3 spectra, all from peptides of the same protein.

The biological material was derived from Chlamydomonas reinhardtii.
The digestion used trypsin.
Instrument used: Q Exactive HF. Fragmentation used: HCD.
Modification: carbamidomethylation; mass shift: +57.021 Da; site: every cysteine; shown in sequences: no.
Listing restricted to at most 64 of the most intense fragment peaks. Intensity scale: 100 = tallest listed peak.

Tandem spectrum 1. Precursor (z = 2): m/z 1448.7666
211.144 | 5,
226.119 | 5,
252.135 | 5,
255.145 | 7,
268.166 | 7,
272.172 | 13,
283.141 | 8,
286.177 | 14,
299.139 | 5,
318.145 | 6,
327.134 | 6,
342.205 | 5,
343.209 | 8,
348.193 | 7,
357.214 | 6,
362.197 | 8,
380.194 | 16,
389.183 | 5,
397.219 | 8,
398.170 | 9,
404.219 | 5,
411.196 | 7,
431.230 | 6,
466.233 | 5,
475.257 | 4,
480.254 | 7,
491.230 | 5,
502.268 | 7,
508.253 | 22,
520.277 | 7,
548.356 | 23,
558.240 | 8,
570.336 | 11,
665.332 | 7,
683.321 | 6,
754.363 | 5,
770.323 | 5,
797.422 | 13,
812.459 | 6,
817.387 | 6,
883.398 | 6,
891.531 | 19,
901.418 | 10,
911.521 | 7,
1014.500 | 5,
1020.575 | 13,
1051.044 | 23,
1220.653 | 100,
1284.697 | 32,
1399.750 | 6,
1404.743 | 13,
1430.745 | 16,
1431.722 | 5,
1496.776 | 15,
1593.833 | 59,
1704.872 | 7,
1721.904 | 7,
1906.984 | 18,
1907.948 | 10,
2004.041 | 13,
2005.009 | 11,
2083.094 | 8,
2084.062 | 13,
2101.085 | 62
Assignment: TALYYALPPGQQPPDMLEVLEQVAPR (0.90) or TALYAYLPPGQQPPDMLEVLEQVAPR (0.05)
The order of two neighbouring residues is in doubt.
Marked peaks (top candidate):
* 211.14 = internal-LP
* 226.12 = internal-QP
* 252.14 = internal-PPG
* 255.15 = y2-NH3
* 268.17 = b3-H2O
* 272.17 = y2
* 283.14 = internal-PGQ
* 286.18 = b3
* 299.14 = internal-YY-CO
* 327.13 = internal-YY
* 342.21 = internal-LEV
* 343.21 = y3
* 348.19 = internal-ALY
* 380.19 = internal-PPGQ
* 398.17 = internal-YYA
* 411.20 = internal-PGQQ
* 431.23 = b4-H2O
* 508.25 = internal-PPGQQ
* 570.34 = y5
* 665.33 = b6-H2O
* 797.42 = y14(2+)
* 812.46 = y7
* 911.52 = y8
* 1051.04 = y19(2+)
* 1284.70 = y11
* 1399.75 = y12
* 1496.78 = y13
* 1593.83 = y14
* 1704.87 = y15-NH3
* 1721.90 = y15
* 1906.98 = y17
* 2004.04 = y18
* 2083.09 = y19-H2O
* 2084.06 = y19-NH3
* 2101.09 = y19

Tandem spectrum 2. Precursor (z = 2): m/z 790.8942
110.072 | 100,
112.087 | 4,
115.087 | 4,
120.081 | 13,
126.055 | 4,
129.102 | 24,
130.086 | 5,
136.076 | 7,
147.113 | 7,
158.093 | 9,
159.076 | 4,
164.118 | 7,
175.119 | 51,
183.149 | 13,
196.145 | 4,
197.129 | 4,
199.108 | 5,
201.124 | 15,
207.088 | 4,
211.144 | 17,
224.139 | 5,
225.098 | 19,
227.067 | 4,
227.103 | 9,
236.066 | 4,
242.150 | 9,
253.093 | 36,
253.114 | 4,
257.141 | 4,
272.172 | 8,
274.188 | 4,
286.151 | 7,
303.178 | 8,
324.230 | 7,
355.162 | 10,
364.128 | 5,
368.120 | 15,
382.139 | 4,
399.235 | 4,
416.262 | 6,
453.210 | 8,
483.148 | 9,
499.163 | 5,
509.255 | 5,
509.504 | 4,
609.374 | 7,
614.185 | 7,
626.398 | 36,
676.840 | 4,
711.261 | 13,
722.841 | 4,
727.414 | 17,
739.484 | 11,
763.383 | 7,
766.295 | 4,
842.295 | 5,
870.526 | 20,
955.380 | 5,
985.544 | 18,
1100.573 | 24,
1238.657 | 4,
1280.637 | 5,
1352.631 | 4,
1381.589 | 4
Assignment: VEDHDDMLPILQR (0.99)
Marked peaks:
* 110.07 = immonium H
* 112.09 = immonium R-NH3
* 158.09 = y1-NH3
* 175.12 = y1
* 183.15 = internal-LP-CO
* 201.12 = a2
* 211.14 = internal-LP
* 225.10 = internal-DH-CO
* 242.15 = internal-LQ
* 253.09 = internal-DH
* 286.15 = y2-NH3
* 303.18 = y2
* 324.23 = internal-LPI
* 368.12 = internal-DHD
* 382.14 = internal-EDH
* 399.24 = y3-NH3
* 416.26 = y3
* 483.15 = internal-DHDD
* 499.16 = internal-HDDM
* 609.37 = y5-NH3
* 626.40 = y5
* 676.84 = y11(2+)
* 711.26 = b6
* 739.48 = y6
* 842.30 = b7
* 870.53 = y7
* 955.38 = b8
* 985.54 = y8
* 1100.57 = y9

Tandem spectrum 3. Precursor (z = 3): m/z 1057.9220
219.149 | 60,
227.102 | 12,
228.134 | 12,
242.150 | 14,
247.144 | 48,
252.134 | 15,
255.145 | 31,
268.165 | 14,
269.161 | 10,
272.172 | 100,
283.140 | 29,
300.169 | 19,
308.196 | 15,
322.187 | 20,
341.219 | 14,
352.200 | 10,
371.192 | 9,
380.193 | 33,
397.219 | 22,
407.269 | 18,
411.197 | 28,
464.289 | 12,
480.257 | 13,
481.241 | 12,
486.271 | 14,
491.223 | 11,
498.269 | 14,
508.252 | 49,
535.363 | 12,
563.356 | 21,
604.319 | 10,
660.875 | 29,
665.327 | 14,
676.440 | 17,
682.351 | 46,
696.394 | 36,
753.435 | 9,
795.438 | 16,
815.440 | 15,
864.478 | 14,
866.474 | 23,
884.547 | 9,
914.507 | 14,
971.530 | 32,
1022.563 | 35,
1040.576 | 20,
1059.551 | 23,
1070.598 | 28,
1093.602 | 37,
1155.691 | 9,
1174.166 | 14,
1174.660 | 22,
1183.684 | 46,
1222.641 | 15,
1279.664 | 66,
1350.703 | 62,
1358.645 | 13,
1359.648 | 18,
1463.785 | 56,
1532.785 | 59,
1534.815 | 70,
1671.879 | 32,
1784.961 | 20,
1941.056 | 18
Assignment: FVAPPGQQPPLVGVLHALAGEAGVALPSPEPR (0.99)
Marked peaks:
* 219.15 = a2
* 227.10 = internal-PE
* 228.13 = internal-AGV
* 242.15 = internal-LAG
* 247.14 = b2
* 252.13 = internal-PPG
* 255.15 = y2-NH3
* 268.17 = internal-VAP
* 272.17 = y2
* 283.14 = internal-PGQ
* 300.17 = b3-H2O
* 308.20 = internal-PPL
* 322.19 = internal-LHA
* 341.22 = internal-GVAL
* 371.19 = internal-LAGE
* 380.19 = internal-PPGQ
* 397.22 = b4-H2O
* 411.20 = internal-PGQQ
* 464.29 = internal-PPLVG
* 480.26 = y4-H2O
* 481.24 = y4-NH3
* 498.27 = y4
* 508.25 = internal-PPGQQ
* 563.36 = internal-PPLVGV
* 665.33 = y6-NH3
* 682.35 = y6
* 795.44 = y7
* 866.47 = y8
* 1022.56 = y10
* 1093.60 = y11
* 1174.17 = y24(2+)
* 1174.66 = y24(2+) M+1
* 1222.64 = y12
* 1279.66 = y13
* 1350.70 = y14
* 1463.79 = y15
* 1534.82 = y16
* 1671.88 = y17
* 1784.96 = y18
* 1941.06 = y20

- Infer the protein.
  Cilia- and flagella-associated protein 61 (CFAP61, A8IF44).

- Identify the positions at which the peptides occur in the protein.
  VEDHDDMLPILQR (174-186), TALYYALPPGQQPPDMLEVLEQVAPR (584-609), FVAPPGQQPPLVGVLHALAGEAGVALPSPEPR (804-835).

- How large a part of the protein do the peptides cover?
  The peptides cover 71 of the 1147 residues, i.e. 6%.